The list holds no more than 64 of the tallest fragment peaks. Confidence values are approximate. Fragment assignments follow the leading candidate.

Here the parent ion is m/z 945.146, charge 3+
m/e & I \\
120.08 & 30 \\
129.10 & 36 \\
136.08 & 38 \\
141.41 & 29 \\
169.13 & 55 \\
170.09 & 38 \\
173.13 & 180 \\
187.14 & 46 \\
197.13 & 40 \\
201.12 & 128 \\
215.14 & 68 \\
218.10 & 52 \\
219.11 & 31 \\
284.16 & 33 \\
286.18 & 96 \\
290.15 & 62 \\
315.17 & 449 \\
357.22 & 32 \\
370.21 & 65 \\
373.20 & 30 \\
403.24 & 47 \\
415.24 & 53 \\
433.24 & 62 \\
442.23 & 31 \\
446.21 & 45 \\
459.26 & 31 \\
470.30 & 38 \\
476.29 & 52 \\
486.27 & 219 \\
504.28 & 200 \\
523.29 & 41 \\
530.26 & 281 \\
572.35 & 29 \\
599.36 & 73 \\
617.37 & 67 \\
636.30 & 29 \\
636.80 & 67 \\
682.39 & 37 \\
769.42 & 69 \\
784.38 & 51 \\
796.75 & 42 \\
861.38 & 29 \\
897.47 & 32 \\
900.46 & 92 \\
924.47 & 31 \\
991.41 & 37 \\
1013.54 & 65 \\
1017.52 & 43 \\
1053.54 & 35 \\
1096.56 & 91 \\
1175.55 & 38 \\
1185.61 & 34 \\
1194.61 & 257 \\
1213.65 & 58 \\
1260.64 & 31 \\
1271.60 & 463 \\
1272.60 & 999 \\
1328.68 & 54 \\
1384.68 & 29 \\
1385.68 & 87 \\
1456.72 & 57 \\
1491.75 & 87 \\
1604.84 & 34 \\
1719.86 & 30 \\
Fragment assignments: 315.17 is b3, 1194.61 is y22++, 173.13 is a2, 201.12 is b2, 286.18 is y3-NH3, 900.46 is y8, 1096.56 is y20++, 1491.75 is y13, 769.42 is y7, 1013.54 is y9, 1213.65 is y11, 1328.68 is y12, 446.21 is b4, 1017.52 is y18++, 136.08 is imm. Y, 682.39 is y6, 129.10 is y1-H2O, 1604.84 is y14, 1185.61 is y22-H2O++, 284.16 is internal PVS, 442.23 is internal PVSAS, 924.47 is y16++, 1719.86 is y15
First choice: TVNMPVSASVQDIYDSLIMSHELGVK
Est. probability: 0.99
PTMs: none
Formula: C123H201N31O41S2
Theoretical neutral mass: 2832.4038 Da
Matched intensity: 35%
Bonds covered: 15 of 25
Protein: Vitamin B12-dependent ribonucleotide reductase (Amuc_1970, B2UNR7)
Position in protein: 886-911
Precursor neutral mass: 2832.416 Da
Residues whose order the peaks leave open: T1-V2, P5-V6, S7-A8, S9-V10, S16-L17, H21-K26
Looks chimeric with: TLAFAIPALECIDPEER, charge 2, m/z 944.48; its peaks: 215.14 is b2, 433.24 is b4, 504.28 is b5, 530.26 is y4, 617.37 is b6, 861.38 is y7, 1271.60 is y11, 1384.68 is y12

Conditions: Sample: Akkermansia muciniphila ATCC BAA-835. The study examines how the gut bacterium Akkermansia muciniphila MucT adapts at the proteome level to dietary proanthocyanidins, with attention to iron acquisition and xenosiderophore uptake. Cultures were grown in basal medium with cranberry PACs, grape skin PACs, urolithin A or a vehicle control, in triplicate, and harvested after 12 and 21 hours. Sample details: strain: MucT (ATCC BAA-835); material: cells; medium: basal medium; treatment: vehicle control; time: 12 h. Digest: trypsin. The mass spectrometer used was Orbitrap Exploris 480, with HCD as the fragmentation method.